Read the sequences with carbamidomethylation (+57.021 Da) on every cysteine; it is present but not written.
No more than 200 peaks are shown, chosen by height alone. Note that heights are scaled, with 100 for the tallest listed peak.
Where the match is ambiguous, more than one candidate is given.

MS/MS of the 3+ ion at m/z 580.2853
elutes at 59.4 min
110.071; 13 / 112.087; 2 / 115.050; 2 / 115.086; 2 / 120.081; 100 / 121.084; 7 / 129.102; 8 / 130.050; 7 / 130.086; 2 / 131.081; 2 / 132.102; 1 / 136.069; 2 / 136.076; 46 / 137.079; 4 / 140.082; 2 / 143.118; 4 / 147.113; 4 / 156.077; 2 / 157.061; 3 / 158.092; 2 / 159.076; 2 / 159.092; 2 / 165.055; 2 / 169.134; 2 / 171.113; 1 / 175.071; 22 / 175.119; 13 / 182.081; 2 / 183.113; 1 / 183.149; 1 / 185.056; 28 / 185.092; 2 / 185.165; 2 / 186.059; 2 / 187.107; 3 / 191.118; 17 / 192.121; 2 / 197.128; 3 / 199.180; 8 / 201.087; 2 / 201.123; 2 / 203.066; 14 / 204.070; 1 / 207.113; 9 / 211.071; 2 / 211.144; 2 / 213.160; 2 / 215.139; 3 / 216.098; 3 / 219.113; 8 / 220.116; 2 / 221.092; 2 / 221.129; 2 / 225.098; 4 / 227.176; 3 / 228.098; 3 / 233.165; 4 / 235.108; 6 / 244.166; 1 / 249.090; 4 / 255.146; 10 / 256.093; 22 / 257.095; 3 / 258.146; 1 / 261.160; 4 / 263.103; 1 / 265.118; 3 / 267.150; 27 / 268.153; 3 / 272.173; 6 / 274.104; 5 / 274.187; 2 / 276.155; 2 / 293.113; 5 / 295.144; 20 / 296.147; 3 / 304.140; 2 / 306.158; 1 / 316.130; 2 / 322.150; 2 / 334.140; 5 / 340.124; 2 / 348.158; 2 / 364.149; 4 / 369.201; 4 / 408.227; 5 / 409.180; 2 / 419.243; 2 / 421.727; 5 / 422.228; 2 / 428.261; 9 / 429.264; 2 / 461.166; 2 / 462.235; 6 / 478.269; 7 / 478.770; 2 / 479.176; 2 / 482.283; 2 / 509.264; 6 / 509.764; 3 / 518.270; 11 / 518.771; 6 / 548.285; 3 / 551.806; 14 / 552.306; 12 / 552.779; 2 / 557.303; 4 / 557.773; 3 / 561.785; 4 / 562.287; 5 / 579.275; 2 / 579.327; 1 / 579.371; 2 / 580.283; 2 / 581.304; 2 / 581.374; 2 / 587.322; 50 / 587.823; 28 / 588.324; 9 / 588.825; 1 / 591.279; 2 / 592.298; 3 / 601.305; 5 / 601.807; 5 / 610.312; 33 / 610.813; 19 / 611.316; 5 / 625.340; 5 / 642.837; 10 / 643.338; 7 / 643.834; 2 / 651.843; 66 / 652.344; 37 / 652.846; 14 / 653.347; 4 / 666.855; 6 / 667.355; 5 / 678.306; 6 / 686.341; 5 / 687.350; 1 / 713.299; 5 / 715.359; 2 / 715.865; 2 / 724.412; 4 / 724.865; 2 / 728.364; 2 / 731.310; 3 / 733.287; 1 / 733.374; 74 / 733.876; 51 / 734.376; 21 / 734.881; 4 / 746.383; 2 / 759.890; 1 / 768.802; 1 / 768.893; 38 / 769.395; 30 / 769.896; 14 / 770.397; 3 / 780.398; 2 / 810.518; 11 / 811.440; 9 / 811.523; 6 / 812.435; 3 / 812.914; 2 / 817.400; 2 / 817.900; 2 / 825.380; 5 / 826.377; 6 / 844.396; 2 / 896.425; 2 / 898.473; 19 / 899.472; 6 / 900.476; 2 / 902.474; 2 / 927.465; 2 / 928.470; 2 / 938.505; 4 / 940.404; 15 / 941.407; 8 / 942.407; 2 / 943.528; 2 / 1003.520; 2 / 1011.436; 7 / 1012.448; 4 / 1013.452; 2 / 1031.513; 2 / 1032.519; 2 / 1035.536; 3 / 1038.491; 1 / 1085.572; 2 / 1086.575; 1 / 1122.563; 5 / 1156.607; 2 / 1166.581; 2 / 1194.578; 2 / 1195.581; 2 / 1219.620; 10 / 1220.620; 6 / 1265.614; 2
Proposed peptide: DSAYEAFIREEGVPR
P(correct): 99%
Mods: none
Calculated monoisotopic mass: 1737.8322 Da
Mass error: +1.1 ppm
Intensity explained: 63%
Backbone bonds with an ion: 12 of 14
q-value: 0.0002
Termini: one end was not made by the enzyme
Assigned peaks: 112.087 = immonium R-NH3, 120.081 = immonium F, 121.084 = immonium F iso1, 131.081 = int(SA-CO), 136.076 = immonium Y, 137.079 = immonium Y iso1, 158.092 = y1-NH3, 159.076 = int(SA), 169.134 = int(VP-CO), 175.071 = a2, 175.119 = y1, 185.056 = b2-H2O, 186.059 = b2-H2O iso1, 191.118 = int(AF-CO), 192.121 = int(AF-CO) iso1, 197.128 = int(VP), 201.087 = int(EA), 203.066 = b2, 204.070 = b2 iso1, 207.113 = int(AY-CO), 219.113 = int(AF), 220.116 = int(AF) iso1, 233.165 = int(FI-CO), 235.108 = int(AY), 255.146 = y2-NH3, 256.093 = b3-H2O, 257.095 = b3-H2O iso1, 261.160 = int(FI), 265.118 = int(YE-CO), 272.173 = y2, 274.104 = b3, 293.113 = int(YE), 348.158 = int(EAF), 364.149 = int(AYE), 421.727 = y7++, 422.228 = y7++ iso1, 428.261 = y4, 429.264 = y4 iso1, 478.269 = y8++, 478.770 = y8++ iso1, 551.806 = y9++, 552.306 = y9++ iso1, 557.303 = y5, 580.283 = prec+++, 587.322 = y10++, 587.823 = y10++ iso1, 588.324 = y10++ iso2, 588.825 = y10++ iso3, 642.837 = y11-H2O++, 643.338 = y11-H2O++ iso1, 643.834 = y11-H2O++ iso2, 651.843 = y11++, 652.344 = y11++ iso1, 652.846 = y11++ iso2, 653.347 = y11++ iso3, 686.341 = y6, 687.350 = y6 iso1, 724.865 = y12-NH3++, 733.374 = y12++, 733.876 = y12++ iso1, 734.376 = y12++ iso2, 734.881 = y12++ iso3, 759.890 = y13-H2O++, 768.893 = y13++, 769.395 = y13++ iso1, 769.896 = y13++ iso2, 770.397 = y13++ iso3, 938.505 = y8-NH3, 1085.572 = y9-NH3, 1086.575 = y9-NH3 iso1, 1156.607 = y10-NH3

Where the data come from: Digested with trypsin. Fragmentation: HCD; instrument: Orbitrap Exploris 480.